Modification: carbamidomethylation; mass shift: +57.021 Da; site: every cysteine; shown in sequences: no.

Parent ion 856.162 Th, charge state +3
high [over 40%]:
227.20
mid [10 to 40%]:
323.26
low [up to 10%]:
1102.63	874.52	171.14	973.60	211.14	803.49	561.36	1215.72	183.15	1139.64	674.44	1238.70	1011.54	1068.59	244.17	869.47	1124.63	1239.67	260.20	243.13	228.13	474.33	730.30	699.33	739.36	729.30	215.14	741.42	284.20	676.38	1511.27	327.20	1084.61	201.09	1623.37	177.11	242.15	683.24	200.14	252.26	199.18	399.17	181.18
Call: LDSIVNNIAALNLLEVAELSTLLK 0.99
Theoretical neutral mass: 2565.4629 Da | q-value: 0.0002 | From protein: GM03767p (mRpL12, Q9VSR5) | Location: 52-75 | Residues the ladder does not order: L1-I8, N12-L13, T21-L22, L23-K24
Interpreted peaks:
  260.20 y2
  327.20 IVN internal
  474.33 y4
  561.36 y5
  674.44 y6
  739.36 b7-NH3
  803.49 y7
  869.47 b8
  874.52 y8
  973.60 y9
  1011.54 b10
  1084.61 y10-H2O
  1102.63 y10
  1124.63 b11
  1215.72 y11

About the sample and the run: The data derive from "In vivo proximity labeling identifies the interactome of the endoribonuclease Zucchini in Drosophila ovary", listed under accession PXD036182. The sample was obtained from Drosophila melanogaster. Experimental condition: material: ovary; genotype: transgenic Zucchini-TurboID; treatment: bait: Zucchini-TurboID; extract: streptavidin-enriched biotinylated peptides. Proteolysis was carried out with trypsin. The instrument in this experiment was Orbitrap Eclipse; ions were fragmented by HCD.